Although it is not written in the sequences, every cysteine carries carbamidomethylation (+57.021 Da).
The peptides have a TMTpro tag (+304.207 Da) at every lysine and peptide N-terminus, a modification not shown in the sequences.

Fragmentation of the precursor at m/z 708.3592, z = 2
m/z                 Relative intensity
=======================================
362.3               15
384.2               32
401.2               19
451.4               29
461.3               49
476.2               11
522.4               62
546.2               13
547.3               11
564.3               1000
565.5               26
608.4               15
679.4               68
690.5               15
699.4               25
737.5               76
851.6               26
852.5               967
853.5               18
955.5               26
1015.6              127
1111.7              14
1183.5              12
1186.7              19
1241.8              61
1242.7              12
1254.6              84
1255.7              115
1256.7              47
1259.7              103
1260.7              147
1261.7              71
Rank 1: GVFEDYPER 0.99
Formula: C58[13C]7H95N13[15N]2O20
Mass error: -1.1 ppm
Explained intensity: 76%
Bonds covered: 7 of 8
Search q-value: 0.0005
Observed mass: 1414.704 Da
Order not shown by the fragments: P7-E8
Ions assigned:
- b_1, 362.3
- y_3-NH3, 384.2
- b_2, 461.3
- y_4, 564.3
- y_4 M+1, 565.5
- b_3, 608.4
- y_5, 679.4
- precursor-H2O²⁺, 699.4
- b_4, 737.5
- b_5, 852.5
- b_5 M+1, 853.5
- y_7, 955.5
- b_6, 1015.6
- b_8, 1241.8
- b_8 M+1, 1242.7

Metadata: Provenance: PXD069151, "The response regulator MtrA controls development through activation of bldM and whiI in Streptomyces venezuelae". The sample was obtained from Streptomyces venezuelae. Mycelium from 5-day agar colonies lysed (SDS, French press, boiling), methanol/chloroform precipitated, trypsin digested, TMT16plex (12 channels) labelled, pooled, high-pH reversed-phase fractionated, analysed on Orbitrap Eclipse with RTS. Sample conditions: strain: NRRL B-65442; material: mycelium from agar colonies; time: 5 days; mixed channels: wild type and mtrA deletion, each on MYM agar and R2YE agar; genome: NZ_CP018074.1. The protease used was trypsin. Fragmentation by CID; spectra measured on Orbitrap Eclipse. Fragment masses are of low resolution, good to about 0.5 m/z.